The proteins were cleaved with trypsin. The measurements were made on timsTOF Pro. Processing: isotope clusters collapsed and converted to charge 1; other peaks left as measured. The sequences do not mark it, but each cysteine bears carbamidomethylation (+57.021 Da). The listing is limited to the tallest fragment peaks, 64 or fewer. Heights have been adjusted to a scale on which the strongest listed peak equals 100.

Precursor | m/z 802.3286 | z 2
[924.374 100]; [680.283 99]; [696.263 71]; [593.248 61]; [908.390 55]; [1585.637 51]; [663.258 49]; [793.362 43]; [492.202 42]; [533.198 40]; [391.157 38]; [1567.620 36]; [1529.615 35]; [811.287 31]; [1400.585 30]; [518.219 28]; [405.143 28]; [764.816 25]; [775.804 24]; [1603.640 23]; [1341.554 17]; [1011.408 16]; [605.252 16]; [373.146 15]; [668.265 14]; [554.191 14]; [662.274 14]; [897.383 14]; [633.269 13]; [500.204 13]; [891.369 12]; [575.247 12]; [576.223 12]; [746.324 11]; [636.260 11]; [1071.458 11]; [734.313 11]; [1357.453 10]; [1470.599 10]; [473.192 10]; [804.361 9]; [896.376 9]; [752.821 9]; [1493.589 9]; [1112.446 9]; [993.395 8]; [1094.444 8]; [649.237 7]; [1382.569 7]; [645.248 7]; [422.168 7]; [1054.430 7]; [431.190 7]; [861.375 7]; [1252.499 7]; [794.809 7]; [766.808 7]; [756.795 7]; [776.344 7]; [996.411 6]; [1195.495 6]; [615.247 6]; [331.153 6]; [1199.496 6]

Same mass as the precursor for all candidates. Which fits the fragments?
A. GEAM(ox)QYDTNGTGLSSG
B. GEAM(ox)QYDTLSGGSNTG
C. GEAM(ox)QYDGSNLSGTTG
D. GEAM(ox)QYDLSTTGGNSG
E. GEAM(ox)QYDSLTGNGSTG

Answer: D
Matched b and y ions: 8 for A, 10 for B, 8 for C, 15 for D and 12 for E.

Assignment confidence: firm
Peaks accounted for:
- y5+, 391.157
- y6+, 492.202
- y7+, 593.248
- y8+, 680.283
- y9+, 793.362
- y10+, 908.390
- y11+, 1071.458
- y12+, 1199.496
- b4+, 405.143
- b5+, 533.198
- b6+, 696.263
- b7+, 811.287
- b8+, 924.374
- b9+, 1011.408
- b10+, 1112.446
- y5-H2O+, 373.146
- y7-H2O+, 575.247
- y7-NH3+, 576.223
- y8-H2O+, 662.274
- y8-NH3+, 663.258
- y9-NH3+, 776.344
- y10-NH3+, 891.369
- y11-NH3+, 1054.430
- y15-NH3+, 1529.615
- b9-H2O+, 993.395
- b10-H2O+, 1094.444
- b11-H2O+, 1195.495
- b12-H2O+, 1252.499
- a6+, 668.265
- a8+, 896.376
- p+, 1603.640
- int M(ox)QYD, 554.191